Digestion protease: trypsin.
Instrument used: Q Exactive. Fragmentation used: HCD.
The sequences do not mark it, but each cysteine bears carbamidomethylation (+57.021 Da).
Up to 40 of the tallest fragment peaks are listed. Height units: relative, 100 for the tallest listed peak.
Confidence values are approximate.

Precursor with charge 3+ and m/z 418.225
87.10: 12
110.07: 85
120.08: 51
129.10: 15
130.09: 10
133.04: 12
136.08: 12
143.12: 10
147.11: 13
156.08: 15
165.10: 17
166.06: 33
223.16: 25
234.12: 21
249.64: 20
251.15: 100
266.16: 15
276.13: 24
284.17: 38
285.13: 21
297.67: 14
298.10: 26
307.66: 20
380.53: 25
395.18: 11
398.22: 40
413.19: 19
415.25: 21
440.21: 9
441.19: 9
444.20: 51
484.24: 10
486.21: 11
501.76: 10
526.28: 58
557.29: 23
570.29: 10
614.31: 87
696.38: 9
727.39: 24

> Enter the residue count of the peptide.
10 amino acid residues.

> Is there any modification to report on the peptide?
No.

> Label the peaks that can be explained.
147.11: y1; 284.17: y2; 444.20: y3; 557.29: y4; 614.31: y5; 307.66: y5^2+; 727.39: y6; 501.76: y8^2+; 570.29: y9^2+; 380.53: y9^3+; 251.15: b2; 398.22: b3; 526.28: b4; 696.38: b6; 129.10: y1-H2O; 130.09: y1-NH3; 266.16: y2-H2O; 223.16: a2; 276.13: int FQ; 285.13: int HF; 298.10: int CH; 413.19: int HFQ; 110.07: Imm-H; 120.08: Imm-F; 133.04: Imm-C(cam)

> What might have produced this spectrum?
LHFQIGLCHK
Probability: 99%